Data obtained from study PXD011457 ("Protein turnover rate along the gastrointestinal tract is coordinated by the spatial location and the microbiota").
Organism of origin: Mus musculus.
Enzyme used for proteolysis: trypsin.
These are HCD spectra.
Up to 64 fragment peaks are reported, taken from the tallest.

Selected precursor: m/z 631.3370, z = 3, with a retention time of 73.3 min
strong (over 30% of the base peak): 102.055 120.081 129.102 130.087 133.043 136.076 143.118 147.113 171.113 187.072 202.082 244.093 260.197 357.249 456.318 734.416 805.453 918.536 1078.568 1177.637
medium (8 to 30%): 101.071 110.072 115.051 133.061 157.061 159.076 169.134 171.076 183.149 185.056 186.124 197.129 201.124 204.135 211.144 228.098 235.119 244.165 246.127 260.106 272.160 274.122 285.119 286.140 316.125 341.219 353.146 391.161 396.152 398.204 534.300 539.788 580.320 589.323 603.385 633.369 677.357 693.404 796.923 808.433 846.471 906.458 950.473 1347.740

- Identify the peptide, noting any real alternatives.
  {"IGEGSTGIVC[+57.0215]IATVRSSGK": "99%"}

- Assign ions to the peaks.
  * 102.055 = immonium E
* 129.102 = y1-H2O
* 130.087 = y1-NH3
* 133.043 = immonium C(cam)
* 143.118 = a2
* 147.113 = y1
* 159.076 = int TG
* 171.113 = b2
* 186.124 = y2-H2O
* 187.072 = int GE
* 201.124 = int TV
* 204.135 = y2
* 244.093 = int GEG
* 246.127 = int C[+57.0215]I-CO
* 260.106 = int VC[+57.0215]
* 272.160 = a3
* 274.122 = int C[+57.0215]I
* 534.300 = y5
* 539.788 = y10++
* 580.320 = y11-H2O++
* 589.323 = y11++
* 633.369 = y6
* 734.416 = y7
* 796.923 = y16++
* 805.453 = y8
* 918.536 = y9
* 1078.568 = y10
* 1177.637 = y11
* 1347.740 = y13

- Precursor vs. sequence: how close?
  Error in ppm: +3.1 (calculated m/z 631.3350).

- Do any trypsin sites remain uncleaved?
  1; cleavage was missed after R15.

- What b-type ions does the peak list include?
  b2.

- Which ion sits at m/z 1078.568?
  Peak m/z 1078.568 -> y10: the last 10 residues (CIATVRSSGK), charge 1+.